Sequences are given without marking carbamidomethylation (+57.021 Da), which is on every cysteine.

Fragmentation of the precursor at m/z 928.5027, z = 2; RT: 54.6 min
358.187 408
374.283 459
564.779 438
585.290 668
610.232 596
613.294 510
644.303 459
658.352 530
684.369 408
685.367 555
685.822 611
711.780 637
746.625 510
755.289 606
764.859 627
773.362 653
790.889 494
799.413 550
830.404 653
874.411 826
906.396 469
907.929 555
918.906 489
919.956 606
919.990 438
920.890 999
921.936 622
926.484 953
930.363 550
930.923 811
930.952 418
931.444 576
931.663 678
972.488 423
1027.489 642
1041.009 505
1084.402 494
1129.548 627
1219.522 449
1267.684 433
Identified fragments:
| m/z | ion |
|---|---|
| 585.290 | b5 |
| 684.369 | b6 |
| 1027.489 | b9 |
| 564.779 | b10^2 |
| 685.822 | b12^2 |
| 919.990 | parent-NH3^2 |
Suggested sequence: GREEIVEDVTQNILLK
Posterior probability: 90%
Other candidates: -
PTMs: none
Chemical formula: C80H138N22O28
Bond coverage: 5 of 15
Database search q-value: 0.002
Measured neutral mass: 1854.991 Da

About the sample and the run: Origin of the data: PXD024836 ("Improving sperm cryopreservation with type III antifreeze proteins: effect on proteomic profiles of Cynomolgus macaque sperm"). Sample details: organism: Macaca fascicularis; material: sperm. Proteins were proteolysed with trypsin. Acquisition was done on timsTOF Pro.